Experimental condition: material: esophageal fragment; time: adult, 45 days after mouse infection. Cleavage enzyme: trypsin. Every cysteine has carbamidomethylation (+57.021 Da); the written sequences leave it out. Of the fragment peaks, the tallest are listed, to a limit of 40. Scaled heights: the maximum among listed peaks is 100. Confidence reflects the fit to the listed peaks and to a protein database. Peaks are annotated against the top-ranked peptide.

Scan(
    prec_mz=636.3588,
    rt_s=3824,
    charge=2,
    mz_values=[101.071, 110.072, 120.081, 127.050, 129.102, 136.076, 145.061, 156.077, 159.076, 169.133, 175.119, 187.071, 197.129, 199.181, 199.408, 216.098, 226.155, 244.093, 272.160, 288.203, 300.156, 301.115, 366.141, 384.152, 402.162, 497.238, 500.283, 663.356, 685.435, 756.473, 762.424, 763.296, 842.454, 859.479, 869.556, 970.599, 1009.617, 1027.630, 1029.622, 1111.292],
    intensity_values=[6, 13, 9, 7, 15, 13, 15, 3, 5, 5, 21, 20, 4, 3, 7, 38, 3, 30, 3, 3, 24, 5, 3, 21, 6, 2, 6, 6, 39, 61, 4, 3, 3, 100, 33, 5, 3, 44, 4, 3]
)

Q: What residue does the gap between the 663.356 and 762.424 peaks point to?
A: The residue matching the gap of 99.068 is valine (V), residue mass 99.068.

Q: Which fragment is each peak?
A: {"y(1)": 175.119, "y(5)": 663.356, "y(6)": 762.424, "y(7)": 859.479, "b(2)": 187.071, "b(3)": 300.156, "y(7)-17": 842.454, "a(2)": 159.076, "a(3)": 272.160, "imm(F)": 120.081}

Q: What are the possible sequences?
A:
  GELIPVNFLNR: 0.98

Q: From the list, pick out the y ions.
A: y1, y5, y6 and y7.

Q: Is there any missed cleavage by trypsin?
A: The peptide contains none.

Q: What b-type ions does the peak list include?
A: b2 and b3.

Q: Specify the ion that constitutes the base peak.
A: m/z: 859.479 | Ion: y(7) | Description: the last 7 residues (PVNFLNR), charge 1+